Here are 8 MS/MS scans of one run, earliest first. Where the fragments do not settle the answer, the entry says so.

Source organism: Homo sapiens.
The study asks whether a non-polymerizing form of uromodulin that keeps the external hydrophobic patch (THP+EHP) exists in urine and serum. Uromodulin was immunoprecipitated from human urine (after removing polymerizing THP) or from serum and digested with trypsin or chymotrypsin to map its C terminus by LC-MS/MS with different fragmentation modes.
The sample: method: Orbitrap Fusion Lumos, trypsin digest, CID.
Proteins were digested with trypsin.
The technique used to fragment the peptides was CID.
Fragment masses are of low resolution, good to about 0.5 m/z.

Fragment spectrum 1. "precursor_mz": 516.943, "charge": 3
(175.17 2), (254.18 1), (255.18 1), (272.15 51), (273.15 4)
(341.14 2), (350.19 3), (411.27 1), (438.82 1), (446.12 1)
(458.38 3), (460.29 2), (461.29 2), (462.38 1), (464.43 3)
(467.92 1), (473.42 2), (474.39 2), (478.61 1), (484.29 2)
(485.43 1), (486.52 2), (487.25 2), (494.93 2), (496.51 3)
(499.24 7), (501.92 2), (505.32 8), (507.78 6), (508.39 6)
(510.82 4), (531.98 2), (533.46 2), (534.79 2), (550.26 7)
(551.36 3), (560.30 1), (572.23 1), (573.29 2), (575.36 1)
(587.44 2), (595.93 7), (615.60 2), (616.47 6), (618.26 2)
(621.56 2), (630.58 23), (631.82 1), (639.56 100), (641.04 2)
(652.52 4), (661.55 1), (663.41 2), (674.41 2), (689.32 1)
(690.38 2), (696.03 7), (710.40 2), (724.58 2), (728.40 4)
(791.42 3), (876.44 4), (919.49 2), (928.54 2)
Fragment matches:
- 175.17: y1 +R
- 272.15: y2 +P
- 595.93: y10++
- 652.52: y11++ +L
- 696.03: y12++ +S
- 728.40: b7
- 533.46: b10++ +TVH
- 639.56: b12++ +PD
- 630.58: b12-H2O++
Candidate: TGSLQQLTVHPDPR [99%]
Chemical formula: C66H109N21O22
Calculated monoisotopic mass: 1547.8056 Da
Bond coverage: 7 of 13
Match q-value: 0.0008
Taxon: Homo sapiens
Stretches of unproven order: T1-G2, Q5-L7, T8-H10, P11-D12

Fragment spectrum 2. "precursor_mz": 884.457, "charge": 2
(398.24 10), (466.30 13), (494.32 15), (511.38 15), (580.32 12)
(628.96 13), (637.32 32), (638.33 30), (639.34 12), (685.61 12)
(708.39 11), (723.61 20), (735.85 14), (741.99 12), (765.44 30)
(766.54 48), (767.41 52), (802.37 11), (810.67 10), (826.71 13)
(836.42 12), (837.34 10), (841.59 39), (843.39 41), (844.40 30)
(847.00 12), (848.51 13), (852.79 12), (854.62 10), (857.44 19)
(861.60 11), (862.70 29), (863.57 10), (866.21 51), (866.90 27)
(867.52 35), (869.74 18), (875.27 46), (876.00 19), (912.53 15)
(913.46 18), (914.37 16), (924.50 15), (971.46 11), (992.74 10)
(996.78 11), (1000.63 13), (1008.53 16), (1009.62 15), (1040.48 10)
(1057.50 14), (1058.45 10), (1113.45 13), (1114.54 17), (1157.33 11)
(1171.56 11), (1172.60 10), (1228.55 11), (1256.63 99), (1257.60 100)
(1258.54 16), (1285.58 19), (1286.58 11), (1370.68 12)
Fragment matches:
- 843.39: y8
- 971.46: y10 +GA
- 1256.63: y13 +PST
- 628.96: y13++
- 685.61: y14++ +L
- 741.99: y15++ +L
- 398.24: b4
- 511.38: b5 +L
- 924.50: b10
- 494.32: b5-NH3
- 836.42: b9-NH3
- 580.32: a6 or y12++
- 875.27: parent-H2O++
Candidate: NGLLLPSTGAPGEVGDNR as its M+1 isotope [90%]
Chemical formula: C74H123N23O27
Calculated monoisotopic mass: 1765.8959 Da
Bond coverage: 5 of 17
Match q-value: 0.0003
Taxon: Homo sapiens
Stretches of unproven order: N1-L3, P6-T8, G9-A10, P11-R18

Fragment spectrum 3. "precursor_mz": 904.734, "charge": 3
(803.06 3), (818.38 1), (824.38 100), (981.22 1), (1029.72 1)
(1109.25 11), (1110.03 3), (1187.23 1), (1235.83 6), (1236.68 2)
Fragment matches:
- 1109.25: y17++
- 1235.83: y20++ +PGV
- 824.38: y20+++
Candidate: ELPGVC[Carbamidomethyl]N[Deamidated]ETMM[Oxidation]ALWEEC[Carbamidomethyl]KPC[Carbamidomethyl]LK [25%]; or ELPGVC[Carbamidomethyl]N[Deamidated]ETM[Oxidation]MALWEEC[Carbamidomethyl]KPC[Carbamidomethyl]LK [25%]
The site of the modification is ambiguous.

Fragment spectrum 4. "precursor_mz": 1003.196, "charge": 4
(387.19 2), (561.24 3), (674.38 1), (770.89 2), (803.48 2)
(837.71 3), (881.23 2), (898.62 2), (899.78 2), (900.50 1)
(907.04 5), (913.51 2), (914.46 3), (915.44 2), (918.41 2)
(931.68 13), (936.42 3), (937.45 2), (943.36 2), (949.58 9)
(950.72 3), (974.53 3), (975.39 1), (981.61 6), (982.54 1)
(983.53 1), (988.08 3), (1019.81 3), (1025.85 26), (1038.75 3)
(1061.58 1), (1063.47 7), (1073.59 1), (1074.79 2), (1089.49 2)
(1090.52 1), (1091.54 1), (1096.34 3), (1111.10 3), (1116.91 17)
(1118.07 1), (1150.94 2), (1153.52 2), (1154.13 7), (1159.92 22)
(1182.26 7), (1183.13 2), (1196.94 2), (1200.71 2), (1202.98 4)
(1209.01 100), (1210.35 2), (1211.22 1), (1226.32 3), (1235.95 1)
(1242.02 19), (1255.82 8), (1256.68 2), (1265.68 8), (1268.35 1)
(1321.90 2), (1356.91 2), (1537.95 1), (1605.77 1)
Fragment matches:
- 561.24: y4
- 931.68: y15++
- 988.08: y16++ +I
- 1038.75: y17++ +T
- 1096.34: y18++ +D
- 1153.52: y19++ +N[Deamidated]
- 1182.26: y20++ +G
- 837.71: y21+++ +F
- 1025.85: y26+++
- 1063.47: y27+++ +L
- 1159.92: y29+++ +EC[Carbamidomethyl]
- 1209.01: y30+++ +F
- 1242.02: y31+++ +V
- 1265.68: y32+++ +A
- 936.42: b8
- 974.53: b26+++
- 937.45: b8 M+1
Candidate: DTAVFEC[Carbamidomethyl]LPQHAMFGN[Deamidated]DTITC[Carbamidomethyl]TTHGN[Deamidated]WTKLPEC[Carbamidomethyl]R [70%]

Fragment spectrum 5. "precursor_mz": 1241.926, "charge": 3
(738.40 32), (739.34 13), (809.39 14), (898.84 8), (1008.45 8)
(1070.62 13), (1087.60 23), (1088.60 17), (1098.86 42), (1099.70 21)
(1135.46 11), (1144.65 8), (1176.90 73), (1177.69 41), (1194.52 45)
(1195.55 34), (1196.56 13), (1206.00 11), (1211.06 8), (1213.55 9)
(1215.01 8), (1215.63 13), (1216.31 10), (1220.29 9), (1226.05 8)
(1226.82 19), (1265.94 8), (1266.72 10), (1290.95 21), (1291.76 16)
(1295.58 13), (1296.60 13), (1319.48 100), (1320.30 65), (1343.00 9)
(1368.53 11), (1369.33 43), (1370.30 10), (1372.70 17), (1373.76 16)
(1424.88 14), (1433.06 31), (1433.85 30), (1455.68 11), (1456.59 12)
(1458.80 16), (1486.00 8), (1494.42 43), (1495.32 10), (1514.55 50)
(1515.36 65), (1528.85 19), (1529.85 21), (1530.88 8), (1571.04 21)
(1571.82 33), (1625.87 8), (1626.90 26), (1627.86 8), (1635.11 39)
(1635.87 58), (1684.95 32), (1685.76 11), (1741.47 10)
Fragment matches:
- 738.40: y6
- 809.39: y7 +A
- 1194.52: y10 +PC[Carbamidomethyl]Q
- 1295.58: y11 +T
- 1455.68: y12 +C[Carbamidomethyl]
- 1098.86: y18++
- 1176.90: y19++ +R
- 1226.05: y20++ +V
- 1290.95: y21++ +E
- 1319.48: y22++ +G
- 1368.53: y23++ +V
- 1433.06: y24++ +Q
- 1514.55: y25++ +Y
- 1571.04: y26++ +L
- 1635.11: y27++ +Q
- 1087.60: b9
- 1144.65: b10 +G
- 1372.70: b12 +EV
- 1528.85: b13 +R
- 1135.46: b19++
- 1215.01: b20++ +C[Carbamidomethyl]
- 1265.94: b21++ +T
- 739.34: y6 M+1
- 1088.60: b9 M+1
- 1195.55: y10 M+1
- 1296.60: y11 M+1
- 1373.76: b12 M+1
- 1456.59: y12 M+1
- 1529.85: b13 M+1
Candidate: NELVQLYQVGEVRPFYYGLC[Carbamidomethyl]TPC[Carbamidomethyl]QAPTN[Deamidated]YSR [85%]
Chemical formula: C166H247N43O51S2
Calculated monoisotopic mass: 3722.7498 Da
Bond coverage: 15 of 30
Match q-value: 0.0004
Taxon: Homo sapiens
Stretches of unproven order: N1-V4, P14-L19, P22-Q24, P26-R31

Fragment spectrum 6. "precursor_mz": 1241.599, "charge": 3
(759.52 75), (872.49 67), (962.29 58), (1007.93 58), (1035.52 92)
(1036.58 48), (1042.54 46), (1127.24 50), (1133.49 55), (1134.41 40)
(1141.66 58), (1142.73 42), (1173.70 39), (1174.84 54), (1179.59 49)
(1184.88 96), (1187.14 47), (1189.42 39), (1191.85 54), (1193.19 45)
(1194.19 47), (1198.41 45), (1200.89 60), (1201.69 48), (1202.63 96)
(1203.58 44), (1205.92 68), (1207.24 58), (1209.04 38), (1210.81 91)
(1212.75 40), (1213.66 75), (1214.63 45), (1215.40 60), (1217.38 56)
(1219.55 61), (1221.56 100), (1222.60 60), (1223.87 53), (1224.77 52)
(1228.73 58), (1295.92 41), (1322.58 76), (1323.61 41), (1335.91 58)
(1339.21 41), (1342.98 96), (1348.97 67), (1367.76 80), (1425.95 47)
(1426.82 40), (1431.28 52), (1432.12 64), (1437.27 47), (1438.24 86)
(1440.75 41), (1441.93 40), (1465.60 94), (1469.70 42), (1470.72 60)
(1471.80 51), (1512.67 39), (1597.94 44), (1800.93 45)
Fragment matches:
- 759.52: y6
- 872.49: y7 +I
- 1035.52: y8 +Y
- 1221.56: y9 +W
- 1322.58: y10 +T
- 1469.70: y11 +F
- 962.29: y15++
- 1184.88: y19++
- 1042.54: b9
- 1800.93: b16
- 1036.58: y8 M+1
- 1222.60: y9 M+1
- 1323.61: y10 M+1
Candidate: RTPEVTC[Carbamidomethyl]VVVDVSQDDPEVQFTWYINNEQVR [90%]
Chemical formula: C162H248N44O55S
Calculated monoisotopic mass: 3721.7682 Da
Bond coverage: 9 of 30
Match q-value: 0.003
Stretches of unproven order: R1-V9, V10-V12, S13-D16, P17-Q20, N26-R31

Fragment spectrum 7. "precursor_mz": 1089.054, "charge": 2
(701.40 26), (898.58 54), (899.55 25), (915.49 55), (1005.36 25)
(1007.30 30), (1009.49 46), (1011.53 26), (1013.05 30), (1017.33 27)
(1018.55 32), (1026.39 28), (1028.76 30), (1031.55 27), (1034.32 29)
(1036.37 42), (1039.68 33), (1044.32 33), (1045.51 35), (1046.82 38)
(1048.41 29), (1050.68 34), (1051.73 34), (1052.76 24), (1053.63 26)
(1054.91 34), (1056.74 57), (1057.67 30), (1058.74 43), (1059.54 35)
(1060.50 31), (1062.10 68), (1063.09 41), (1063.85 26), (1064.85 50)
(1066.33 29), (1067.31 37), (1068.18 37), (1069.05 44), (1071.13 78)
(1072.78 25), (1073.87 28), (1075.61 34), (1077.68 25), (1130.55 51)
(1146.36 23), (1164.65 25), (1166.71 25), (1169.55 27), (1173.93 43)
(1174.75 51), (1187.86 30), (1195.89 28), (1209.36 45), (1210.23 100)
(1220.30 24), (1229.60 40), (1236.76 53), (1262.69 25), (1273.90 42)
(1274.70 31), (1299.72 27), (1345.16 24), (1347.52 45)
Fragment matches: nothing assigned
Candidate: none found

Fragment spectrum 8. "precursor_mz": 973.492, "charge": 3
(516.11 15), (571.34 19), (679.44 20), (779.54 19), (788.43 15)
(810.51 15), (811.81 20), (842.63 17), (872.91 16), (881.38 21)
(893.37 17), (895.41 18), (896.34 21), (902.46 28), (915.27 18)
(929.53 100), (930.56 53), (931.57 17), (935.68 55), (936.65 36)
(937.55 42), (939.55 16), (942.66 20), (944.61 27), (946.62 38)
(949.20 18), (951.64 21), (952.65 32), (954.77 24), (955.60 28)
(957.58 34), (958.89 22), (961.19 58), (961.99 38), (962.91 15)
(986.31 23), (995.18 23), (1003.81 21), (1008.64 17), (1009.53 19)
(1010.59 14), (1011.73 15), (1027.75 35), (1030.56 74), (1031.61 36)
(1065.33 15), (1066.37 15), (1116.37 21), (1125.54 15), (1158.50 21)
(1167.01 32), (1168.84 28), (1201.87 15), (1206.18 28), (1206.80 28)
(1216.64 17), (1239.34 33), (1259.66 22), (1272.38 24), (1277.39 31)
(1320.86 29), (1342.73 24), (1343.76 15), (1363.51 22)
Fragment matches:
- 571.34: y5
- 929.53: y8 +PFN
- 1216.64: y10 +WT
- 788.43: y14++
- 1008.64: y18++
- 1065.33: y19++ +L
- 902.46: b9
- 1158.50: b11 +QQ
- 1342.73: b13 +AL
- 995.18: b19++
- 935.68: b18-H2O++ or y17-H2O++
- 944.61: y17++ or b18++
- 1030.56: y9 or b10
- 1272.38: b24++ or y23-H2O++
- 930.56: y8 M+1
- 1343.76: b13 M+1
Candidate: SGVISDTELQQALSNGTWTPFNPVTVR as its M+1 isotope [35%]; or SGVISDTELQQALSN[Deamidated]GTWTPFNPVTVR [30%]; or SGVISDTELQ[Deamidated]QALSNGTWTPFNPVTVR [10%]; or SGVISDTELQQALSNGTWTPFN[Deamidated]PVTVR [5%]
Taxon: Homo sapiens